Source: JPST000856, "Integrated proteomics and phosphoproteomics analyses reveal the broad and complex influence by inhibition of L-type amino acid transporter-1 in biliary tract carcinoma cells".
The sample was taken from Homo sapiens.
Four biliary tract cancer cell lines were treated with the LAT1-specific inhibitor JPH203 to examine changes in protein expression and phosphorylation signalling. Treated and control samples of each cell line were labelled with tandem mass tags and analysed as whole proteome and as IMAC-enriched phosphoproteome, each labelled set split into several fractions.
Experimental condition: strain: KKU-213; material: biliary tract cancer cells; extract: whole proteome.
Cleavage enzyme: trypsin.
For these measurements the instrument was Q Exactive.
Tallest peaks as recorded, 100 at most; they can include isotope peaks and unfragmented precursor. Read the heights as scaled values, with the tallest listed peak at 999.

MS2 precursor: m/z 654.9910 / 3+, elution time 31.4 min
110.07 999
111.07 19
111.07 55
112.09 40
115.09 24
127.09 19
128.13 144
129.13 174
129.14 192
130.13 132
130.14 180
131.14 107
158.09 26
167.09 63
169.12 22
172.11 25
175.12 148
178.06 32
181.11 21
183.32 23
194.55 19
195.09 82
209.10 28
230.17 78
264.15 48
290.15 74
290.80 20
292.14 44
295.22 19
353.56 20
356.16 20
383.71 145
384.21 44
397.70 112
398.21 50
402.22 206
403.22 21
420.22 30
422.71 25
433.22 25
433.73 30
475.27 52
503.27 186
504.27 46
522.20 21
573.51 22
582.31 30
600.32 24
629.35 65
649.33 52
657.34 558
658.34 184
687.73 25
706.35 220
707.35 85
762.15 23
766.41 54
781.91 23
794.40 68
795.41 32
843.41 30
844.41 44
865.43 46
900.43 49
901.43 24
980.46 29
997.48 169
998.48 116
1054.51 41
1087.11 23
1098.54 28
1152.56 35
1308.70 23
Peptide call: (tmt)-GDTPGHATPGHGGATSSAR 0.99
Calculated mass: 1961.9507 Da | Mass error: +0.3 ppm | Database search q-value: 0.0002 | Protein: Splicing factor 3B subunit 1 (SF3B1, O75533) | Residues: 271-289 | Species: Homo sapiens | Observed mass: 1961.951 Da | Residues whose order the peaks leave open: G1-D2, G13-T15, S16-A18
Explained peaks: 110.07 Imm-H | 111.07 Imm-H+i | 112.09 Imm-R-NH3 | 128.13 tag reporter | 129.13 tag reporter | 129.14 tag reporter | 130.13 tag reporter | 130.14 tag reporter | 131.14 tag reporter | 158.09 y1-NH3 | 167.09 int(GH-CO) | 175.12 y1 | 181.11 int(HA-CO) | 195.09 int(GH) | 209.10 int(HA) | 230.17 tag ion | 292.14 int(PGH) | 397.70 b6(2+) | 398.21 b6(2+)+i | 402.22 b2 | 403.22 b2+i | 420.22 y4 | 433.22 b7(2+) | 475.27 a3 | 503.27 b3 | 504.27 b3+i | 582.31 b4-H2O | 600.32 b4 | 629.35 a5 | 649.33 y7 | 657.34 b5 | 658.34 b5+i | 706.35 y8 | 707.35 y8+i | 766.41 a6 | 794.40 b6 | 795.41 b6+i | 843.41 y9 | 865.43 b7 | 900.43 y10 | 901.43 y10+i | 980.46 y11-NH3 | 997.48 y11 | 998.48 y11+i | 1098.54 y12